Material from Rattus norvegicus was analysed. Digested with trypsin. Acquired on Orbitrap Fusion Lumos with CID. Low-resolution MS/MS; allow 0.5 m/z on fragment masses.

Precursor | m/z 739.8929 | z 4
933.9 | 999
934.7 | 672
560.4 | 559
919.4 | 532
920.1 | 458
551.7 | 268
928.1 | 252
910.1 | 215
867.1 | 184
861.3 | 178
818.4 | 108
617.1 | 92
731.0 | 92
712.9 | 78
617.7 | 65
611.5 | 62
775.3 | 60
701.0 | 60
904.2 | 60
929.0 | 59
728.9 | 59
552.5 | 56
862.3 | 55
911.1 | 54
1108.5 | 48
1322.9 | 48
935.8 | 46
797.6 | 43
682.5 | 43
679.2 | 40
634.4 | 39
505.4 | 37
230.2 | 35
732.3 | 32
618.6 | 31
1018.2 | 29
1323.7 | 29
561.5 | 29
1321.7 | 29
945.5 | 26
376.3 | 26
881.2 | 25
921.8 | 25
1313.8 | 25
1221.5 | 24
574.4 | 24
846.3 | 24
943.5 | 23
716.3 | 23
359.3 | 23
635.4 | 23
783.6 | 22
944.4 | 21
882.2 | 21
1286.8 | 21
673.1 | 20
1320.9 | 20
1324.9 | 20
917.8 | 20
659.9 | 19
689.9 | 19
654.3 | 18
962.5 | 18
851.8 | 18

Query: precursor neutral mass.
2955.542 Da, calculated as (m/z − 1.00728) × 4.

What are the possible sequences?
{"[+229.1629]-EGSGSSSTGEQK[+229.1629]EDQK[+229.1629]EEK[+229.1629]": 0.99}

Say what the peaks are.
mz,ion
376.3,y1
505.4,y2
560.4,b4 or y5++
617.1,y9+++
634.4,y3
682.5,y7++
716.3,b6-H2O
797.6,b12++
818.4,b17+++
867.1,y18+++
919.4,b14++
1018.2,y11++
1108.5,b10

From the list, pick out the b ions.
b10, b12, b14 and b17.